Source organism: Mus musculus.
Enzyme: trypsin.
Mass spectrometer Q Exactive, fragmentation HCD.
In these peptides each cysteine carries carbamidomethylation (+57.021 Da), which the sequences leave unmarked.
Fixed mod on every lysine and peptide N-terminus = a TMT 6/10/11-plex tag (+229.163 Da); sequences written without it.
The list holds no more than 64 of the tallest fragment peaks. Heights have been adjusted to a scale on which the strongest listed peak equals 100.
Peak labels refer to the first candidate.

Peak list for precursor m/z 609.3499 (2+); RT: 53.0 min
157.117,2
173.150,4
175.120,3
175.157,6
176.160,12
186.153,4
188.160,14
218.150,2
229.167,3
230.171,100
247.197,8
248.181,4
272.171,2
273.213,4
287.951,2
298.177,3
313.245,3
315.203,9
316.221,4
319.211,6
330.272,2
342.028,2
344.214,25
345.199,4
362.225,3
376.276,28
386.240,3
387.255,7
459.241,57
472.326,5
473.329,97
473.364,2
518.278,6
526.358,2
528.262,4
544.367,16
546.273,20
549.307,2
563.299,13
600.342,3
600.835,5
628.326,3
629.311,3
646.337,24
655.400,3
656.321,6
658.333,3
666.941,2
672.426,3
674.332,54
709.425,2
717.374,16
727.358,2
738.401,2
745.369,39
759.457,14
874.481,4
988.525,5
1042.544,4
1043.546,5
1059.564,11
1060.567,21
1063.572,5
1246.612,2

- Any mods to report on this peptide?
  No, there is none to report.

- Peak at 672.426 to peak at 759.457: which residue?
  The interval measures 87.031 and matches serine (S), residue mass 87.032.

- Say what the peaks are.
  376.276 -> y1 +K; 473.329 -> y2 +P; 544.367 -> y3 +A; 672.426 -> y4 +Q; 759.457 -> y5 +S; 874.481 -> y6 +D; 344.214 -> b1 +N; 459.241 -> b2 +D; 546.273 -> b3 +S; 674.332 -> b4 +Q; 745.369 -> b5 +A; 526.358 -> y3-H2O; 655.400 -> y4-NH3; 528.262 -> b3-H2O; 656.321 -> b4-H2O; 727.358 -> b5-H2O; 316.221 -> a1; 518.278 -> a3; 646.337 -> a4; 717.374 -> a5; 600.342 -> precursor-H2O++; 600.835 -> precursor-NH3++; 230.171 -> whole tag

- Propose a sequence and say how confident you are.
  - NDSQAPK 99%

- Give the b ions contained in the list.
  b1, b2, b3, b4 and b5.

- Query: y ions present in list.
  y1, y2, y3, y4, y5 and y6.